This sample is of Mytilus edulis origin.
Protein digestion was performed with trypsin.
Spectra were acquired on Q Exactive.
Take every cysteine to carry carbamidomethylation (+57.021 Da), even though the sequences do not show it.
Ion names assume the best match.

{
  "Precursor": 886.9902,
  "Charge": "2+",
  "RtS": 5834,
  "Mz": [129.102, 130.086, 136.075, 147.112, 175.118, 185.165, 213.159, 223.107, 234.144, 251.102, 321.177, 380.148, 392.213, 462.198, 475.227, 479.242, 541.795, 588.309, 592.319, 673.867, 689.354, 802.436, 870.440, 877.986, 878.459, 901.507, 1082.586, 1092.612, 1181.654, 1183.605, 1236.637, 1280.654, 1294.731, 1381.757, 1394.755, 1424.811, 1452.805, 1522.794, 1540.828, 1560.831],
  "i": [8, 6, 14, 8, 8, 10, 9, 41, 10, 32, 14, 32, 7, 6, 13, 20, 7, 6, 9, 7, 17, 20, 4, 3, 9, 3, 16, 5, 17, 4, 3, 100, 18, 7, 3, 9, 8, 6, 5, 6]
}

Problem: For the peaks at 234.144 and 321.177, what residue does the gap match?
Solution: With a residue mass of 87.032, serine (S) matches the gap of 87.033.

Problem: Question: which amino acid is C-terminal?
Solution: Residue: lysine (K).

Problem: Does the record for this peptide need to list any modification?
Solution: No.

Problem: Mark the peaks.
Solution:
y1 147.112
y2 234.144
y3 321.177
y4 392.213
y5 479.242
y12^2+ 673.867
y14 1560.831
b2 213.159
b9 1082.586
b9^2+ 541.795
b10 1181.654
b11 1294.731
b12 1381.757
b13 1452.805
y1-H2O 129.102
y1-NH3 130.086
y8-H2O 802.436
b14-NH3 1522.794
a2 185.165
a13 1424.811
prec-H2O^2+ 877.986

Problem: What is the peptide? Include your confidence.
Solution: IVVDELRQEVISASSK
Posterior probability: 0.99
Could also be: n/a

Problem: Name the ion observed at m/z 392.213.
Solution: Ion: y4. m/z: 392.213. Corresponds to the last 4 residues (ASSK), charge 1+.

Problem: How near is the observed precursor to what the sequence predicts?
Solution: Calculated m/z 886.9913 implies an error of -1.2 ppm.

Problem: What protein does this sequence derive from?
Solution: Small ribosomal subunit protein RACK1 (MEDL_12380, A0A8S3QRJ7), residues 176 to 191 (other genes whose proteins hold it: 1).